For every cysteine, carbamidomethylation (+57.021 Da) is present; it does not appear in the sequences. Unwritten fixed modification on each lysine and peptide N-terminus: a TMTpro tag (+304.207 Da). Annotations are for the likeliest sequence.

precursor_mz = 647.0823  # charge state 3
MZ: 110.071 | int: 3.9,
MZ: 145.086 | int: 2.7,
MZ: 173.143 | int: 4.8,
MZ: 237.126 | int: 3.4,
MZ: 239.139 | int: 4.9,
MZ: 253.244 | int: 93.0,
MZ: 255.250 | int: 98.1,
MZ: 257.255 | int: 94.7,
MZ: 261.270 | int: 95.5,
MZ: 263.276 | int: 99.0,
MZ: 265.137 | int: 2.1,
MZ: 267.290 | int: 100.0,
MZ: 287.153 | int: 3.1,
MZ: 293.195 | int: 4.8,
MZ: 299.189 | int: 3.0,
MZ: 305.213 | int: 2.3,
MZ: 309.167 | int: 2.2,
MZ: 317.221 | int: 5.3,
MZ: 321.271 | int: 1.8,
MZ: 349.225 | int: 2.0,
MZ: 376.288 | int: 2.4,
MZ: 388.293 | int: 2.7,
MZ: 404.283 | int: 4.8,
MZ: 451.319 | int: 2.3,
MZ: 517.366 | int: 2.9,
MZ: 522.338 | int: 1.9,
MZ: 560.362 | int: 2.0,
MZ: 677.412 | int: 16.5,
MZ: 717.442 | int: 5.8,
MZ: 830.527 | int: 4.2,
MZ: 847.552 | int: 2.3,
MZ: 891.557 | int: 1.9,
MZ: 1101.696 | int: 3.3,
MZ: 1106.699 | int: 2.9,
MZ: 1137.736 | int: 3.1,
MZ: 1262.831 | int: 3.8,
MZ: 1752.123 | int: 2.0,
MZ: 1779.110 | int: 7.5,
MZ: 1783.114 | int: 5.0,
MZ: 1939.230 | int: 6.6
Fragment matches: 305.213 -> intact tag | 376.288 -> a1 | 404.283 -> b1 | 451.319 -> y1 | 517.366 -> b2 | 677.412 -> y3 | 717.442 -> b4 | 830.527 -> b5 | 1262.831 -> b6 | 1939.230 -> parent
Best candidate: VLEALKPEK (strong, 90%)
Modifications: only the fixed ones
Chemical formula: C71[13C]21H158N14[15N]6O23
Calculated mass: 1938.2335 Da
Source protein: Monofunctional C1-tetrahydrofolate synthase, mitochondrial (Mthfd1l, G3GU10)
Location: 166-174

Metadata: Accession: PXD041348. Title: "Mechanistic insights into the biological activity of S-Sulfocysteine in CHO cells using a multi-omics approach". The sample was obtained from Cricetulus griseus. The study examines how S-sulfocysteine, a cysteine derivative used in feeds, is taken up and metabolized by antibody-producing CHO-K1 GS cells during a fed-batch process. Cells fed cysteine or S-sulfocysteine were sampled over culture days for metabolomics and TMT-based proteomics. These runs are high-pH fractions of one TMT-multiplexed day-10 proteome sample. Sample details: run type: fraction series; strain: CHO-K1 GS; material: cells; extract: tryptic peptides, high pH reversed-phase fraction; fraction: fraction 4. Digestion protease: trypsin. Data were collected on timsTOF Pro.